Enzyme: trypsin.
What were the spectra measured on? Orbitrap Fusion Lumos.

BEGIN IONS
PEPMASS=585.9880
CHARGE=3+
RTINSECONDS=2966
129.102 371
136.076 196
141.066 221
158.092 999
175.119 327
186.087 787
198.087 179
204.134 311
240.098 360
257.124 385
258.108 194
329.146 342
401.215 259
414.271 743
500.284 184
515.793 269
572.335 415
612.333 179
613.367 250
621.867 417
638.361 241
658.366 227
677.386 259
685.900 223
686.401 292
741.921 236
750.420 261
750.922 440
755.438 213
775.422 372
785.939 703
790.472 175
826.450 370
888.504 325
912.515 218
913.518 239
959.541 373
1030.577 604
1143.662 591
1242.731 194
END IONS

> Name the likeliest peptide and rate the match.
{"NAAEQVLAALHSHPLGK": "99%"}

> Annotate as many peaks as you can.
- y1-H2O, 129.102
- a2, 158.092
- b2, 186.087
- y2, 204.134
- b3-NH3, 240.098
- b3, 257.124
- EQ internal, 258.108
- AEQ internal, 329.146
- y4, 414.271
- y10²⁺, 515.793
- y11²⁺, 572.335
- y12²⁺, 621.867
- y6, 638.361
- y13-NH3²⁺, 677.386
- y13²⁺, 685.900
- y13²⁺ M+1, 686.401
- y14²⁺, 750.420
- y14²⁺ M+1, 750.922
- y7, 775.422
- y15²⁺, 785.939
- y8, 888.504
- y9, 959.541
- y10, 1030.577
- y11, 1143.662
- y12, 1242.731